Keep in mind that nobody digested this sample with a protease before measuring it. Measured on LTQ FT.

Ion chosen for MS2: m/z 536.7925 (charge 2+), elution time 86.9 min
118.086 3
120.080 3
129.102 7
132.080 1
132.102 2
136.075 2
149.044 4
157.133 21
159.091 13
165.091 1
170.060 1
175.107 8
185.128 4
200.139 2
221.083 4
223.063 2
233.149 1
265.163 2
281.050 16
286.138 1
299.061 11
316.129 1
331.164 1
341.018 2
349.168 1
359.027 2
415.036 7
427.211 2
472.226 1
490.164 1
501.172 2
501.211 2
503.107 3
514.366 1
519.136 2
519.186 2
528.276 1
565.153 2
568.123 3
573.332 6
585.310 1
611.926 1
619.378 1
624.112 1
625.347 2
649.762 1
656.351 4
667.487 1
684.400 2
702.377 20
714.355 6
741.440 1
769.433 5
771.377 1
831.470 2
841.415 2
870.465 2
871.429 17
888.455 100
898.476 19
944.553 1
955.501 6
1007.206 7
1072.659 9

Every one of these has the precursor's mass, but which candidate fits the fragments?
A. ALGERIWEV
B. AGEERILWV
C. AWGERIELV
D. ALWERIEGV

ALWERIEGV, option D.

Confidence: 99%
Assigned peaks:
ion	m/z
y1	118.086
a2	157.133
immonium W	159.091
y2	175.107
b2	185.128
y3-18	286.138
int(WE)	316.129
int(WER)	472.226
precursor-17(2+)	528.276
y5	573.332
int(LWER)	585.310
b5	656.351
y6	702.377
a6	741.440
b6	769.433
y7-17	871.429
y7	888.455
b7	898.476
b8	955.501